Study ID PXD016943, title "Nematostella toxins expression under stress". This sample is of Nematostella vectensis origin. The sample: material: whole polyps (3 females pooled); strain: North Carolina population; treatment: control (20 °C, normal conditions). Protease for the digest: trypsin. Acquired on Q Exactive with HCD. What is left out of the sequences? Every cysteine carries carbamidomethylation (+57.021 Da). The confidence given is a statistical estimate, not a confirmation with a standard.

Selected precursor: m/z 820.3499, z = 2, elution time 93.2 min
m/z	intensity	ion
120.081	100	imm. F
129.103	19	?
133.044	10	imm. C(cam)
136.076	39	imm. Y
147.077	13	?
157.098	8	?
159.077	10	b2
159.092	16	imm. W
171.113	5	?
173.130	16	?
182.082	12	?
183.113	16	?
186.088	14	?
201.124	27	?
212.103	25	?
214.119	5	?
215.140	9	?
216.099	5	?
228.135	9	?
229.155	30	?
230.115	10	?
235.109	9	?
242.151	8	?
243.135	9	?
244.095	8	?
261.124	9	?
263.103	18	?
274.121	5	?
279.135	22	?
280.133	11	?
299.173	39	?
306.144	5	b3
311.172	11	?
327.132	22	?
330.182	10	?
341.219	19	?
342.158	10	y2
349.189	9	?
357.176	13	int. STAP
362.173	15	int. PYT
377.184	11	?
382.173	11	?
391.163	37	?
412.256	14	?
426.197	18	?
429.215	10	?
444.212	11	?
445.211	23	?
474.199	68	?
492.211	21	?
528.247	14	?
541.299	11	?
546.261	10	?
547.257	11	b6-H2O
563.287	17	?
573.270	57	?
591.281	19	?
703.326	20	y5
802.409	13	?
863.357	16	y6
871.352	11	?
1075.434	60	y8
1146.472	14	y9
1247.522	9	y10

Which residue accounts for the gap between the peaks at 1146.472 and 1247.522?
The two peaks differ by 101.050; this matches threonine (T), residue mass 101.048.

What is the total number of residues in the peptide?
It contains 14 residues.

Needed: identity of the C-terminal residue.
Tryptophan, written W.

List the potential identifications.
#1 TGFSTAPDCPYTHW 0.99

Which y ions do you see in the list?
y2, y5, y6, y8, y9 and y10.

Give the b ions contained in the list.
b2 and b3.

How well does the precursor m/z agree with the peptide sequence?
m/z calculated: 820.3459. Resulting error: +4.8 ppm.